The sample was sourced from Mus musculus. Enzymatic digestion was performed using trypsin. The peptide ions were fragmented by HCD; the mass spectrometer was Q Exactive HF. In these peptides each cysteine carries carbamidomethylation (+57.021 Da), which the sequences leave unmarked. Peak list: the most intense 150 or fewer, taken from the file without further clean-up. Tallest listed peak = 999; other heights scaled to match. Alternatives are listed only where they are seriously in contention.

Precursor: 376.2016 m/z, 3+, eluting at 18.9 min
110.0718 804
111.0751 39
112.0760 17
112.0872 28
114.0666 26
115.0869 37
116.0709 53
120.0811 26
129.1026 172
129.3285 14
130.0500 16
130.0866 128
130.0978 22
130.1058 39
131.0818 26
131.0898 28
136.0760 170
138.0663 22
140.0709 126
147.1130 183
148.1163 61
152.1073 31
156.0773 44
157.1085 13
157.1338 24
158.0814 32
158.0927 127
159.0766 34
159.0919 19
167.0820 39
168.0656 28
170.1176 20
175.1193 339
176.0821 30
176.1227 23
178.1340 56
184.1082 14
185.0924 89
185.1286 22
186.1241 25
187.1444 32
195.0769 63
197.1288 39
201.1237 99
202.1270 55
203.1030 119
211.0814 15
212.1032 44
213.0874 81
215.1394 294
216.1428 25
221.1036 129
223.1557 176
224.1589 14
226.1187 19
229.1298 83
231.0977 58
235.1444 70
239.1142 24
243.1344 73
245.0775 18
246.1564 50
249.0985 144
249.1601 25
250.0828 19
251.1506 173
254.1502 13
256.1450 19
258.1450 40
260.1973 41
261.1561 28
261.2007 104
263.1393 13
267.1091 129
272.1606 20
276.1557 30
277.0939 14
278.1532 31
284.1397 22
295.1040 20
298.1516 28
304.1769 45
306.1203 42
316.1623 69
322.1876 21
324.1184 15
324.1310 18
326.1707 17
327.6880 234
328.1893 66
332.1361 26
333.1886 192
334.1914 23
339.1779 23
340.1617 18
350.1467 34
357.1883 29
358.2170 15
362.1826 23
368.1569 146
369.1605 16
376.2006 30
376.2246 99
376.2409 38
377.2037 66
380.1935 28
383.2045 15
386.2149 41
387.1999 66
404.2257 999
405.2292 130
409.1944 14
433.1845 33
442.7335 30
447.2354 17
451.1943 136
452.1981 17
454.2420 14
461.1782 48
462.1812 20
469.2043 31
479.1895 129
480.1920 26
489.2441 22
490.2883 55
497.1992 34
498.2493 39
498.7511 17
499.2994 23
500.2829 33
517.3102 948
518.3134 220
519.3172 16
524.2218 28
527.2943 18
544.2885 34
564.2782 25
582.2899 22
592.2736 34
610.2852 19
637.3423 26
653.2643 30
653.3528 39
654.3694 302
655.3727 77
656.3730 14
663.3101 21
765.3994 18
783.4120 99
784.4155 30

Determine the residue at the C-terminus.
It is arginine (R).

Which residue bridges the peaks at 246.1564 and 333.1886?
The peaks are 87.0322 apart, matching serine (S) with residue mass 87.0320.

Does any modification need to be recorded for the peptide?
No, none.

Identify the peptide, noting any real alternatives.
LETEHLASAR
Estimated probability: 99%

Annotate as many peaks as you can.
175.1193 [y1], 246.1564 [y2], 333.1886 [y3], 404.2257 [y4], 517.3102 [y5], 654.3694 [y6], 327.6880 [y6^2], 783.4120 [y7], 442.7335 [y8^2], 243.1344 [b2], 610.2852 [b5], 157.1085 [y1-18], 158.0927 [y1-17], 229.1298 [y2-17], 316.1623 [y3-17], 386.2149 [y4-18], 387.1999 [y4-17], 499.2994 [y5-18], 500.2829 [y5-17], 637.3423 [y6-17], 765.3994 [y7-18], 383.2045 [y7-18^2], 498.2493 [y9-18^2], 326.1707 [b3-18], 592.2736 [b5-18], 215.1394 [a2], 582.2899 [a5], 376.2006 [prec^3], 131.0818 [int. AS-28], 157.1338 [int. LA-28], 159.0766 [int. AS], 185.1286 [int. LA], 203.1030 [int. ET-28], 213.0874 [int. ET-18], 223.1557 [int. HL-28], 231.0977 [int. ET], 239.1142 [int. EH-28], 249.0985 [int. EH-18], 251.1506 [int. HL], 254.1502 [int. LAS-18], 267.1091 [int. EH], 272.1606 [int. LAS], 322.1876 [int. HLA], 350.1467 [int. TEH-18], 362.1826 [int. EHL-18], 368.1569 [int. TEH], 380.1935 [int. EHL], 497.1992 [int. ETEH], 110.0718 [H immonium], 112.0872 [R-17 immonium], 111.0751 [H immonium M+1], 176.1227 [y1 M+1], 216.1428 [a2 M+1], 224.1589 [int. HL-28 M+1], 328.1893 [y6^2 M+1], 334.1914 [y3 M+1], 369.1605 [int. TEH M+1], 405.2292 [y4 M+1], 498.7511 [y9-18^2 M+1], 518.3134 [y5 M+1], 519.3172 [y5 M+2], 655.3727 [y6 M+1], 656.3730 [y6 M+2], 784.4155 [y7 M+1]

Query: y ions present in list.
y1, y2, y3, y4, y5, y6, y7 and y8.

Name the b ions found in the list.
b2 and b5.